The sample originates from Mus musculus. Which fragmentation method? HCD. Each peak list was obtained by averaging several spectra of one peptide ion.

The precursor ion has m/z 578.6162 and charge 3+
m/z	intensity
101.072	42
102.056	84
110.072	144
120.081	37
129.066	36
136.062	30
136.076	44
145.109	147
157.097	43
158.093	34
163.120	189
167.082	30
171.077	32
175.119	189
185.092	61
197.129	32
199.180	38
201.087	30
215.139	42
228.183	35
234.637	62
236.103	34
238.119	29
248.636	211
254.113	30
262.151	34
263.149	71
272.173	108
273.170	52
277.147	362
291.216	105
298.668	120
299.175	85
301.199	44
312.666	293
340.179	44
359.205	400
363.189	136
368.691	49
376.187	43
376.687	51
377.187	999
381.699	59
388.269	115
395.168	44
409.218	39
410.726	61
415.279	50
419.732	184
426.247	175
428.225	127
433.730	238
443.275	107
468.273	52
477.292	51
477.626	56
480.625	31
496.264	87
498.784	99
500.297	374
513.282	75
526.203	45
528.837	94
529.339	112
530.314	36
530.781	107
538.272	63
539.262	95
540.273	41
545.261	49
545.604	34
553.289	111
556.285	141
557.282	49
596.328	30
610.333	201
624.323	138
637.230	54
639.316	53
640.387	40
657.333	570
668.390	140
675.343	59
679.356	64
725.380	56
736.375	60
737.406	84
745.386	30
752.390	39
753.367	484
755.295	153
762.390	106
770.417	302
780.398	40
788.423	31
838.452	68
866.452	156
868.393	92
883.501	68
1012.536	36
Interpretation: [iTRAQ4plex]-VDHGAEIITQS[Phospho]PSR
Confidence: 70%
Next best: [iTRAQ4plex]-VDHGAEIITQSPS[Phospho]R [30%]
Taxon: Mus musculus
Peak assignments (best match):
* 101.072 = immonium Q
* 102.056 = immonium E
* 110.072 = immonium H
* 129.066 = int GA
* 145.109 = intact tag
* 157.097 = int PS-CO
* 158.093 = y1-NH3
* 167.082 = int PS-H2O
* 175.119 = y1
* 185.092 = int PS
* 197.129 = int IT-H2O
* 201.087 = int AE
* 215.139 = int IT
* 248.636 = b3++
* 262.151 = y2
* 277.147 = b4++
* 312.666 = b5++
* 359.205 = b2
* 377.187 = b6++
* 395.168 = int HGAE
* 428.225 = y4-H3PO4
* 433.730 = b7++
* 468.273 = a3
* 496.264 = b3
* 526.203 = y4
* 553.289 = b4
* 556.285 = y5-H3PO4
* 557.282 = y5-H3PO4 isotope
* 596.328 = a5
* 624.323 = b5
* 637.230 = y5-NH3
* 657.333 = y6-H3PO4
* 725.380 = a6
* 753.367 = b6
* 770.417 = y7-H3PO4
* 838.452 = a7
* 866.452 = b7
* 868.393 = y7
* 883.501 = y8-H3PO4
* 1012.536 = y9-H3PO4